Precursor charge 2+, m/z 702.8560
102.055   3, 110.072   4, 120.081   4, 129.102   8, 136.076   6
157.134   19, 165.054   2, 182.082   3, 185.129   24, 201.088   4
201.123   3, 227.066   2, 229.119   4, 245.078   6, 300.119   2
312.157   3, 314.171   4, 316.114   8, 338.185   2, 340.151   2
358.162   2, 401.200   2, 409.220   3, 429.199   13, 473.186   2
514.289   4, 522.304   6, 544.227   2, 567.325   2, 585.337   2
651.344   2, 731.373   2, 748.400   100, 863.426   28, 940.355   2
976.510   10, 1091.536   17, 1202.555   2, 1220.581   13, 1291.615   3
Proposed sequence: LAEDIDPELARY, very high
PTMs: none
Calculated monoisotopic mass: 1403.6933 Da
Precursor mass error: +3.0 ppm
Cleavages seen: 11 of 11
Peak identities:
102.055,immonium E
136.076,immonium Y
157.134,a2
182.082,y1
185.129,b2
201.088,internal AE
201.123,internal DI-CO
227.066,internal ED-H2O
229.119,internal DI
245.078,internal ED
314.171,b3
316.114,internal AED
338.185,y2
340.151,internal EDI-H2O
358.162,internal EDI
409.220,y3
429.199,b4
473.186,internal EDID
522.304,y4
567.325,internal PELAR
651.344,y5
731.373,y6-NH3
748.400,y6
863.426,y7
976.510,y8
1091.536,y9
1220.581,y10
1291.615,y11

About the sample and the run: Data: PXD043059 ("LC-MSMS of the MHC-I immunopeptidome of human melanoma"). The biological source of the sample is Homo sapiens. Recorded for this sample: extract: MHC class I immunoprecipitated peptides. Enzyme field: none; sample not digested. The mass spectrometer used for acquisition was orbitrap.